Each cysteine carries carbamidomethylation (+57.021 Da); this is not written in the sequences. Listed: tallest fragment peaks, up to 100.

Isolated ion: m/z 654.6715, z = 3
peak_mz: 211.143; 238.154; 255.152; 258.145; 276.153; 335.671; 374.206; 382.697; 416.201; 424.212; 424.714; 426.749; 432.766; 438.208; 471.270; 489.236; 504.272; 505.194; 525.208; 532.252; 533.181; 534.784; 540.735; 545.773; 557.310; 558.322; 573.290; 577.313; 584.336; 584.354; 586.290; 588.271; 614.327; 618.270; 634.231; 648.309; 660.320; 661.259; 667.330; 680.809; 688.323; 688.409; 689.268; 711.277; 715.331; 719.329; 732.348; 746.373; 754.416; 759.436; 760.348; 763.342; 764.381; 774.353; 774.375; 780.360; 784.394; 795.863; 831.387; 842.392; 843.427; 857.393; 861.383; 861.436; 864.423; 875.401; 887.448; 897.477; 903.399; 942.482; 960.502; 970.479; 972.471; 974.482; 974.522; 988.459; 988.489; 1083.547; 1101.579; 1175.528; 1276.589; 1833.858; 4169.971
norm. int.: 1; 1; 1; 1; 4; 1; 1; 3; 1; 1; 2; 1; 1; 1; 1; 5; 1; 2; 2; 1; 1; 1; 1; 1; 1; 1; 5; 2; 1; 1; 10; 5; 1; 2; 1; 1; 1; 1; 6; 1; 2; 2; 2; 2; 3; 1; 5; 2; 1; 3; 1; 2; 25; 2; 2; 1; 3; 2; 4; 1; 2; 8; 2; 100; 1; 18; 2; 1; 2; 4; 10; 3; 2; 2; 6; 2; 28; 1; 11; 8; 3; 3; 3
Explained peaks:
y2 +EK	276.15
y4 +ID	504.27
y5 +Y	667.33
y6 +P	764.38
y6++	382.70
y7 +P	861.44
y8 +I	974.52
b4	557.31
b5 +G	614.33
b6 +C	774.35
b7 +T	875.40
b7++	438.21
b8 +I	988.49
b9 +I	1101.58
y2-H2O	258.15
y6-H2O	746.37
y7-H2O	843.43
b7-H2O	857.39
b8-H2O	970.48
b9-H2O	1083.55
a8	960.50
internal IP	211.14
internal PYI	374.21
internal PYID	489.24
internal EWGC	533.18
internal PPYID	586.29
internal PPYIDE	715.33
Putative peptide: LKEWGCTIIPPYIDEK, probability 0.99
Modifications: only the fixed ones
Chemical formula: C91H140N20O26S
Matched intensity: 70%
Bonds covered: 10 of 15

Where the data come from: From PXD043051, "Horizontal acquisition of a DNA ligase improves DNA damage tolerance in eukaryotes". The sample derives from Adineta vaga. The protease used was trypsin. Data were collected on timsTOF Pro.